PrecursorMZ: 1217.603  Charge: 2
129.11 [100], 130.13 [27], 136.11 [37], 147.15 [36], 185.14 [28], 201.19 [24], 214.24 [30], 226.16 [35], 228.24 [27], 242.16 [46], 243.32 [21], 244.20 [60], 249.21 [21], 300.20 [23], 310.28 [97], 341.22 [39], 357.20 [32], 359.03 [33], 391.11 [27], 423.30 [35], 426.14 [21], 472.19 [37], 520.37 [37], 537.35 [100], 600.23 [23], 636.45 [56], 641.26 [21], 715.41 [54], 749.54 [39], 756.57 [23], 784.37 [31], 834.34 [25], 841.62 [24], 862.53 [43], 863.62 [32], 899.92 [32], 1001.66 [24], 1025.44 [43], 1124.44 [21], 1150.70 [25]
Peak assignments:
mz,ion
129.11,y1-H2O
136.11,Y immonium
147.15,y1
214.24,a2
242.16,b2
310.28,y2
357.20,b3
423.30,y3
472.19,b4
520.37,y4-NH3
537.35,y4
600.23,b5
636.45,y5
715.41,b6
749.54,y6
834.34,a7 or b14-H2O++
862.53,b7
899.92,b15++
1025.44,b8
1124.44,b9
1150.70,y10
Best match: LQDDKDFYVC[Carbamidomethyl]SLSNLVNIYK
Chance of being right: 99%
Elemental formula: C109H168N26O35S
Precursor neutral mass: 2433.191 Da

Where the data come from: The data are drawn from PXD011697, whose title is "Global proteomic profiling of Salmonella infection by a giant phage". Sampled organism(s): Salmonella phage SPN3US. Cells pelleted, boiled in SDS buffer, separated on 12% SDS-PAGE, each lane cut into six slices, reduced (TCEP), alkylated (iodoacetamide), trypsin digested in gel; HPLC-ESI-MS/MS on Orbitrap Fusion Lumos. Recorded for this sample: material: cells; medium: M9CA medium with glucose. Proteolysis was carried out with trypsin. Instrument = Orbitrap Fusion Lumos. Fragment masses are of low resolution, good to about 0.5 m/z.